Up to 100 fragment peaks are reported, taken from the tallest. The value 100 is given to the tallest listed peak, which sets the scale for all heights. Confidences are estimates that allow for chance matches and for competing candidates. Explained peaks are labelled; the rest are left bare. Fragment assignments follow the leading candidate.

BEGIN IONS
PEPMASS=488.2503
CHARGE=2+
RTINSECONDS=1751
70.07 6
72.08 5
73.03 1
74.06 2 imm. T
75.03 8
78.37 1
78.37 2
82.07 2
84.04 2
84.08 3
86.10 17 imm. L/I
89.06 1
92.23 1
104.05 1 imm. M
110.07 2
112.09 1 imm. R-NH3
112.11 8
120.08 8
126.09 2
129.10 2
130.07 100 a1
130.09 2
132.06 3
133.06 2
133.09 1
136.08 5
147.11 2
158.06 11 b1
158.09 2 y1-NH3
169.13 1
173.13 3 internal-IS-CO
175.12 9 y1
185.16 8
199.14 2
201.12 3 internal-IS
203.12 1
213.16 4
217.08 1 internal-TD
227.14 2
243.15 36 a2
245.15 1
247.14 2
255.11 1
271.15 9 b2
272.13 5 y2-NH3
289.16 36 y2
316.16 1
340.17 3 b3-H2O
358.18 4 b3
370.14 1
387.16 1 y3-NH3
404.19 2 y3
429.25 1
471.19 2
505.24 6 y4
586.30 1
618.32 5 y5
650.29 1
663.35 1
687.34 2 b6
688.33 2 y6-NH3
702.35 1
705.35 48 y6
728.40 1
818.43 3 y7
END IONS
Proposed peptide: [+26.0157]-MISLTDNR
Certainty: strong
Modified residues: an acetaldehyde adduct on the N-terminus
Error: +0.5 ppm
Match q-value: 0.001
Protein match: Larval serum protein 1 alpha chain (Lsp1alpha, P11995)

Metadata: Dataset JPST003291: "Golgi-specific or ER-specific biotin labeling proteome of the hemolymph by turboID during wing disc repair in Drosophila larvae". Source species: Drosophila melanogaster. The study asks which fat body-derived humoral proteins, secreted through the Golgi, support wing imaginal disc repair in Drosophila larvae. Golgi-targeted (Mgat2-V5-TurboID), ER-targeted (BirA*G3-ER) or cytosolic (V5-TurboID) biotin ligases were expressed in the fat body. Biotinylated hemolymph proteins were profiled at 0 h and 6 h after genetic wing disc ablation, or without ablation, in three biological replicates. Sample details: material: larval hemolymph; genotype: fat body Mgat2-V5-TurboID (Golgi-targeted); treatment: wing disc ablation. The digesting enzyme was trypsin. MS/MS on Q Exactive, fragmentation by HCD.